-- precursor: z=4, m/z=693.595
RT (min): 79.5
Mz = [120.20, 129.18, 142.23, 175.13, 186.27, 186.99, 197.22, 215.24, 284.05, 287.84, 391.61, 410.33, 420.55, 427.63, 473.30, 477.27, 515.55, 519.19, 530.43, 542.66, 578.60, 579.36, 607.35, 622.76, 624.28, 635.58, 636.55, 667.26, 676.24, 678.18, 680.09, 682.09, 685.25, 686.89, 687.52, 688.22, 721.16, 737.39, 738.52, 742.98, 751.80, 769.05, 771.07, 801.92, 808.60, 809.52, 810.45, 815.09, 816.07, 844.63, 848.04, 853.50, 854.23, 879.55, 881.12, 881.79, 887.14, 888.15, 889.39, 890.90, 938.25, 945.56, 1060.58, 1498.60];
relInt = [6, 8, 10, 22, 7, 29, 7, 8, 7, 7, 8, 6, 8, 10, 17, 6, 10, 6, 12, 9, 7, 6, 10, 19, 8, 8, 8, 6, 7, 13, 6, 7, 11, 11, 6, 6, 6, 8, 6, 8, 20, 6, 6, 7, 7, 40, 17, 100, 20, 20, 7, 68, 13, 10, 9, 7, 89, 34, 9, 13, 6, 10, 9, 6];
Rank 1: ITDPWREVSWEEAINHAASEFKR
Posterior probability: 0.99
Mods: none
Monoisotopic mass: 2770.3463 Da
Explained intensity: 50%
Cleavages seen: 12 of 22
Observed mass: 2770.351 Da
Residues whose order the peaks leave open: P4-S9, A13-I14, A18-K22
What each peak is:
- immonium F, 120.20
- y1, 175.13
- b2-H2O, 197.22
- b2, 215.24
- y8++, 473.30
- y9++, 530.43
- b9++, 542.66
- y11++, 622.76
- y12-H2O++, 678.18
- y12++, 686.89
- y6, 737.39
- y13++, 751.80
- y7, 808.60
- y20+++, 815.09
- y14++, 844.63
- b14-H2O++, 848.04
- y21+++, 853.50
- y22+++, 887.14
- y8, 945.56

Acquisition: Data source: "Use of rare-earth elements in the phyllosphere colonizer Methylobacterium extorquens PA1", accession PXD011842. Species: Methylorubrum extorquens PA1. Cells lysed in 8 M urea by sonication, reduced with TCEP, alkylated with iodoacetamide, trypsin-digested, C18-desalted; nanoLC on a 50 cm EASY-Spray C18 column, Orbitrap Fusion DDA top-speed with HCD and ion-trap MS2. Sample conditions: strain: PA1; material: bacterial cells. The proteins had been digested by trypsin. For these measurements the instrument was Orbitrap Fusion and fragmentation was done by HCD. Fragment tolerance: 0.5 m/z.